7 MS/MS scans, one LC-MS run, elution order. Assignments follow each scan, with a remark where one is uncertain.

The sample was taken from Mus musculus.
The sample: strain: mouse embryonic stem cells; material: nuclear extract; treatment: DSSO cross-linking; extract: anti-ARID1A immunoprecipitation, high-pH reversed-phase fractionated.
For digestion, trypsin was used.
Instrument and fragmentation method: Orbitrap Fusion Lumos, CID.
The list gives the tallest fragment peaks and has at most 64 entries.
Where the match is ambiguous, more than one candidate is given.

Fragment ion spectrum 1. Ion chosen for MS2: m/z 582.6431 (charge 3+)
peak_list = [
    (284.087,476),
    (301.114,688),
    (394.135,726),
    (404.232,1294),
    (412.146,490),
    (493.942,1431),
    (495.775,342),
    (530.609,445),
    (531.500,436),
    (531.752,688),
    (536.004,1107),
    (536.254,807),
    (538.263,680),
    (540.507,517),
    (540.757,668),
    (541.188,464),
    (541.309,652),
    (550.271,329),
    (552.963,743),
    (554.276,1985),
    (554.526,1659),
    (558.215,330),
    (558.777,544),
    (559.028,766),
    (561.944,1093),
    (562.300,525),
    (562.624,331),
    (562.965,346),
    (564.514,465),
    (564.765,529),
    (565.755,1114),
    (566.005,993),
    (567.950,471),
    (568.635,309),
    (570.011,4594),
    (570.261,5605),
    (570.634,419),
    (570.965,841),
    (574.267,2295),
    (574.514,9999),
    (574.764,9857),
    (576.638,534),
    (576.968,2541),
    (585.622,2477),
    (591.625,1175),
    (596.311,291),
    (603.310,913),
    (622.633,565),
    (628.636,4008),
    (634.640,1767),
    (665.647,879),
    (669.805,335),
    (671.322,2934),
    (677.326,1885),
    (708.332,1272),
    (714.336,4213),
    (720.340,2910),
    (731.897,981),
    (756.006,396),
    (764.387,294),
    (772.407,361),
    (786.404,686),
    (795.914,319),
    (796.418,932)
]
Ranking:
  HESLRPGGQSRPPTAR: tentative, 60%
Marked peaks: 493.942 (y14+++), 541.309 (y5+), 562.300 (y11++), 576.638 (precursor-H2O+++), 576.968 (precursor-NH3+++), 603.310 (b11++), 731.897 (y14-NH3++), 786.404 (b15++), 795.914 (y15-H2O++), 796.418 (y15-NH3++)

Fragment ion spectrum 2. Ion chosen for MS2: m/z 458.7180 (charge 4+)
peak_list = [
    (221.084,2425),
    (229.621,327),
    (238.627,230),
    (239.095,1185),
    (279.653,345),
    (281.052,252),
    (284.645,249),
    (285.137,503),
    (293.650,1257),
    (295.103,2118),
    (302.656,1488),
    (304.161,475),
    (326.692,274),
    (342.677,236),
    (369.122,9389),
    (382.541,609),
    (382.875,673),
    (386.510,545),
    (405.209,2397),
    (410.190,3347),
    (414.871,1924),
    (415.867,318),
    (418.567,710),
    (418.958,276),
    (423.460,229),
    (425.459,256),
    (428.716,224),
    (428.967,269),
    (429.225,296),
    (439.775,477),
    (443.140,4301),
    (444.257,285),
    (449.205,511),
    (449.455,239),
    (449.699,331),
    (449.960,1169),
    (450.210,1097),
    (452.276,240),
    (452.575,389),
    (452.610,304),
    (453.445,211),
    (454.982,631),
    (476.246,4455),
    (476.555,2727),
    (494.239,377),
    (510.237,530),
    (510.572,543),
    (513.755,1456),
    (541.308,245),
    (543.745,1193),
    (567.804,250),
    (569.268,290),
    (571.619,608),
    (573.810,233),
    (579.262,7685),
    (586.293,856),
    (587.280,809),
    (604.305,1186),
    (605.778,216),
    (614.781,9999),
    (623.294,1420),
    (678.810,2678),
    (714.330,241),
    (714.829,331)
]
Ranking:
  DREAEREAEAAQATER: fairly confident, 90%
Marked peaks: 229.621 (y4-H2O++), 238.627 (y4++), 293.650 (y5-H2O++), 302.656 (y5++), 304.161 (y2+), 386.510 (b10+++), 405.209 (y3+), 410.190 (b11+++), 476.246 (y4+), 476.555 (b13+++), 510.237 (b14+++), 510.572 (b14+++ M+1), 543.745 (b9++), 579.262 (b10++), 586.293 (y5-H2O+), 587.280 (y5-NH3+), 604.305 (y5+), 605.778 (b11-H2O++), 614.781 (b11++), 678.810 (b12++), 714.330 (b13++), 714.829 (b13++ M+1)

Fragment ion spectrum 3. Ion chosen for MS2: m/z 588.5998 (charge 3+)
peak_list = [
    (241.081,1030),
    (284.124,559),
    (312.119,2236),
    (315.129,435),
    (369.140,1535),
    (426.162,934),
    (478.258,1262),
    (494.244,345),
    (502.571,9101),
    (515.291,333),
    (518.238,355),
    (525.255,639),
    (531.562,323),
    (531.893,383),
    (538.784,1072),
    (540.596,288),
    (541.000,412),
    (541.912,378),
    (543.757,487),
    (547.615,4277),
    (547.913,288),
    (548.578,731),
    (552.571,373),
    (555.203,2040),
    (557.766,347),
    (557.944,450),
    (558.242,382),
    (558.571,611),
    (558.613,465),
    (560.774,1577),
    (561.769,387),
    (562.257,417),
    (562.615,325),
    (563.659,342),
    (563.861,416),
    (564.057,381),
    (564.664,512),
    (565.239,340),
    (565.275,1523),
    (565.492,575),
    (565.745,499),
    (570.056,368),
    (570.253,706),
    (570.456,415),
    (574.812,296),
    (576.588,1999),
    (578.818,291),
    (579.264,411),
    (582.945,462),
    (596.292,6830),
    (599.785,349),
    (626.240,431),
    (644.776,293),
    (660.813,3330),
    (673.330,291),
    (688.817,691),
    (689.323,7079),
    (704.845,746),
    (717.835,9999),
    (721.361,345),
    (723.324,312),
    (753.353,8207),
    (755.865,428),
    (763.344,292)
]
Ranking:
  EEAGGEAAAAAAERGEM(ox)K: fairly confident, 90%
Marked peaks: 241.081 (b2-H2O+), 312.119 (b3-H2O+), 315.129 (internal EAGG), 369.140 (b4-H2O+), 426.162 (b5-H2O+), 502.571 (y16+++), 525.255 (y10++), 555.203 (b6-H2O+), 560.774 (y11++), 596.292 (y12++), 626.240 (b7-H2O+), 660.813 (y13++), 689.323 (y14++), 717.835 (y15++), 753.353 (y16++)

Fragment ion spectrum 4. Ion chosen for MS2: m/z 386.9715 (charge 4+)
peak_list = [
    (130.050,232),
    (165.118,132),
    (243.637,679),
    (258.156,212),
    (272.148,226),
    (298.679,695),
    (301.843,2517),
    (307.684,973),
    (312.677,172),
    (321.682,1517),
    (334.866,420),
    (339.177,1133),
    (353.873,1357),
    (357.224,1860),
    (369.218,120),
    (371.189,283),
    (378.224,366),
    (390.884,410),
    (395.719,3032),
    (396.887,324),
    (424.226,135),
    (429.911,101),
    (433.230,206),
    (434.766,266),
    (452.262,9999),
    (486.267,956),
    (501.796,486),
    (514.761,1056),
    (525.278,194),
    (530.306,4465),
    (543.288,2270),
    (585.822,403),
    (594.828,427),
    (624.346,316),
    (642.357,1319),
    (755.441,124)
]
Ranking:
  RTVEGVLIVHEHR: confident, 99%
Marked peaks: 243.637 (b4++), 258.156 (b2+), 272.148 (b5++), 301.843 (y7+++), 312.677 (b6-H2O++), 321.682 (b6++), 334.866 (y8+++), 339.177 (y5++), 353.873 (y9+++), 357.224 (b3+), 369.218 (b7-H2O++), 378.224 (b7++), 395.719 (y6++), 396.887 (y10+++), 429.911 (y11+++), 434.766 (b8++), 452.262 (y7++), 486.267 (b4+), 501.796 (y8++), 525.278 (b5-H2O+), 530.306 (y9++), 543.288 (b5+), 585.822 (y10-H2O++), 594.828 (y10++), 624.346 (b6-H2O+), 642.357 (b6+), 755.441 (b7+)

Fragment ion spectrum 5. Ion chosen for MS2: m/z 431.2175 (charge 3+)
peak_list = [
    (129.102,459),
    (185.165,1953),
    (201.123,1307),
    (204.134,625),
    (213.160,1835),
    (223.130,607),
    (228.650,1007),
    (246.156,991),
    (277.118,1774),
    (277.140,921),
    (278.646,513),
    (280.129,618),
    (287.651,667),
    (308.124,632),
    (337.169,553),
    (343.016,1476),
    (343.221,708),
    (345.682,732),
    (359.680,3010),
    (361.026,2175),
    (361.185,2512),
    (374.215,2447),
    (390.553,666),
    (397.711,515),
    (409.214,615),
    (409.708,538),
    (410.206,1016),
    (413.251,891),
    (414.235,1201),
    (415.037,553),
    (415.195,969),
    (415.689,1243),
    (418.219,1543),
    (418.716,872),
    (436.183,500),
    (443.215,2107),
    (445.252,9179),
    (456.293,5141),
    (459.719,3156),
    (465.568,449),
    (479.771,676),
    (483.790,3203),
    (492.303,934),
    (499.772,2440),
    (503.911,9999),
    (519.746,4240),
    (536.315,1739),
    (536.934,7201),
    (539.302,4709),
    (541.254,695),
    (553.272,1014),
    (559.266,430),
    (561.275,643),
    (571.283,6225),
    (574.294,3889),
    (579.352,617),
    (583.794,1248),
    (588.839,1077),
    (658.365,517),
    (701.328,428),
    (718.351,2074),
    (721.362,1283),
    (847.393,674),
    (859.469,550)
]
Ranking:
  QNLSQFEAQAR: confident, 99%
Marked peaks: 223.130 (y4++), 246.156 (y2+), 278.646 (y5-H2O++), 287.651 (y5++), 361.185 (y6++), 374.215 (y3+), 445.252 (y4+), 553.272 (b5-H2O+), 571.283 (b5+), 574.294 (y5+), 701.328 (b6-NH3+), 718.351 (b6+), 721.362 (y6+), 847.393 (b7+)

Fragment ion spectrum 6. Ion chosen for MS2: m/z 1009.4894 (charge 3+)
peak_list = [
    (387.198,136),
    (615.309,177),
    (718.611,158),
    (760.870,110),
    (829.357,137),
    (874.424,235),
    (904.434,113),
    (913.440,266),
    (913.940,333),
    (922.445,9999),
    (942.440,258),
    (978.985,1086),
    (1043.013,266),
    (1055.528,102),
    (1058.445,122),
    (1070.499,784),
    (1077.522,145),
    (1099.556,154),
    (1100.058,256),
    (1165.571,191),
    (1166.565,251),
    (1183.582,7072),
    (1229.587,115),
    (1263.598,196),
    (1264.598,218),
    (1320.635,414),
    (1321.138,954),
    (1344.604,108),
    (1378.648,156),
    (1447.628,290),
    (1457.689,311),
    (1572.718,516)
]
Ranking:
  LQEAEEELQLPPEGTVGGQFSTADIDPR: fairly confident, 90%
Marked peaks: 387.198 (y3+), 615.309 (y5+), 760.870 (y15++), 829.357 (b7+), 874.424 (y8+), 913.440 (y18-H2O++), 913.940 (y18-H2O++ M+1), 922.445 (y18++), 942.440 (b8+), 978.985 (y19++), 1043.013 (y20++), 1070.499 (b9+), 1099.556 (y21++), 1100.058 (y21++ M+1), 1165.571 (b10-H2O+), 1166.565 (b10-NH3+), 1183.582 (b10+), 1263.598 (y12+), 1264.598 (y12+ M+1)

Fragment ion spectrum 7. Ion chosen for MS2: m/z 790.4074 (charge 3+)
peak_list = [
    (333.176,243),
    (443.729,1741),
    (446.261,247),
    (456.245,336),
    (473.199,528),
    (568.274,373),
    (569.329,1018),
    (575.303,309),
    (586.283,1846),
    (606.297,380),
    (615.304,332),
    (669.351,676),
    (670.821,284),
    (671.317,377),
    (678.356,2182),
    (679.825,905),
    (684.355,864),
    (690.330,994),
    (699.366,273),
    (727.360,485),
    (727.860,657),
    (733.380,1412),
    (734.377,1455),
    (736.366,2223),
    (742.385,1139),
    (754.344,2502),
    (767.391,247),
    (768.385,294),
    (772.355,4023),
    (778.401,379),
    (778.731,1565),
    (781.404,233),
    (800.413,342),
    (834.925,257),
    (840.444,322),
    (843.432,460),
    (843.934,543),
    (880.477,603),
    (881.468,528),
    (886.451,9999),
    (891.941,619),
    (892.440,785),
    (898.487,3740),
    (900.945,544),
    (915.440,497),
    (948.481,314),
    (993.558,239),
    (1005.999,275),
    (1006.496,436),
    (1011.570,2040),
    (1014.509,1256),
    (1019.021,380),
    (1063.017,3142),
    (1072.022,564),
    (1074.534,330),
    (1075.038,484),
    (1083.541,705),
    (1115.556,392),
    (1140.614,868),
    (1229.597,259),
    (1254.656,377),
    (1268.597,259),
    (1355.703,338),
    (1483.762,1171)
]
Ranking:
  LINDLDTIIENTQPVDELEGK: confident, 99%
Marked peaks: 333.176 (y3+), 443.729 (y8++), 446.261 (y4+), 456.245 (b4+), 473.199 (internal ENTQ), 569.329 (b5+), 575.303 (y5+), 606.297 (y11-H2O++), 615.304 (y11++), 670.821 (y12-H2O++), 671.317 (y12-NH3++), 679.825 (y12++), 684.355 (b6+), 690.330 (y6+), 727.360 (y13-H2O++), 727.860 (y13-NH3++), 736.366 (y13++), 767.391 (b7-H2O+), 834.925 (y15-NH3++), 843.432 (y15++), 843.934 (y15++ M+1), 880.477 (b8-H2O+), 881.468 (b8-NH3+), 886.451 (y8+), 891.941 (y16-H2O++), 892.440 (y16-NH3++), 898.487 (b8+), 900.945 (y16++), 948.481 (y17-H2O++), 993.558 (b9-H2O+), 1005.999 (y18-H2O++), 1006.496 (y18-NH3++), 1011.570 (b9+), 1014.509 (y9+), 1063.017 (y19-H2O++), 1072.022 (y19++), 1115.556 (y10+), 1140.614 (b10+), 1229.597 (y11+), 1254.656 (b11+), 1355.703 (b12+), 1483.762 (b13+)